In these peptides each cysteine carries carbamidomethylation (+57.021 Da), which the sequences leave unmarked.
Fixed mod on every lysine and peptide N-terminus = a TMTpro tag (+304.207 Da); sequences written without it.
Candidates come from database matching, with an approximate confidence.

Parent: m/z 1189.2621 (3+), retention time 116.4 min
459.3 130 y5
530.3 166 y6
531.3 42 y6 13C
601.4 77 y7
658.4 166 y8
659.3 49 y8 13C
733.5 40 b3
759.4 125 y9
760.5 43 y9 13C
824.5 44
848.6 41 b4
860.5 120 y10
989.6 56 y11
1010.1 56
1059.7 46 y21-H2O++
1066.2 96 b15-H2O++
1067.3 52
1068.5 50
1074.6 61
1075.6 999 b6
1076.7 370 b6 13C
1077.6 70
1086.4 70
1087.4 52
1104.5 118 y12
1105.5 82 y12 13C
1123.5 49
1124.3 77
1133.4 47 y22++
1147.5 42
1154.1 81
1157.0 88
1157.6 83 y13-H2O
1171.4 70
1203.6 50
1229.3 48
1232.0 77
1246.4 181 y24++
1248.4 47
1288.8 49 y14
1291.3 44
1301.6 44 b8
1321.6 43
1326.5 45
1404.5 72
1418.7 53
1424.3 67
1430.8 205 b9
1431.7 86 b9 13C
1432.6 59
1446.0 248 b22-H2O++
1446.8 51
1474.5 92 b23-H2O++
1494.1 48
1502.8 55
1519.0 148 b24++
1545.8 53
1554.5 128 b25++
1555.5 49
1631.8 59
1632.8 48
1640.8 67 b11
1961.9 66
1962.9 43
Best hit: EWLDNIPEEPILMTYELADETTGAAGGGLR
Probability correct: 0.99
Not ruled out: none
Modifications: only the fixed ones | Chemical formula: C151[13C]7H246N36[15N]2O53S | Theoretical neutral mass: 3564.7619 Da | Cleavages seen: 15 of 29 | Protein: Retinitis pigmentosa 1-like 1 protein (RP1L1, Q8IWN7) | Organism: Homo sapiens | Observed mass: 3564.764 Da

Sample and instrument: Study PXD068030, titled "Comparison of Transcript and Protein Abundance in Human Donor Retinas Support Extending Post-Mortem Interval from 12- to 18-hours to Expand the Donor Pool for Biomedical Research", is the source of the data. This sample is of Homo sapiens origin. Recorded for this sample: material: retina (macular punch inferior to fovea); mixed in multiplex: post-mortem interval 12 h and 18 h, 7 donors; fraction: high pH fraction 23% acetonitrile. Protease for the digest: trypsin. The spectra come from Orbitrap Eclipse, and fragmentation was by CID. MS2 resolution: low (0.5 m/z tolerance).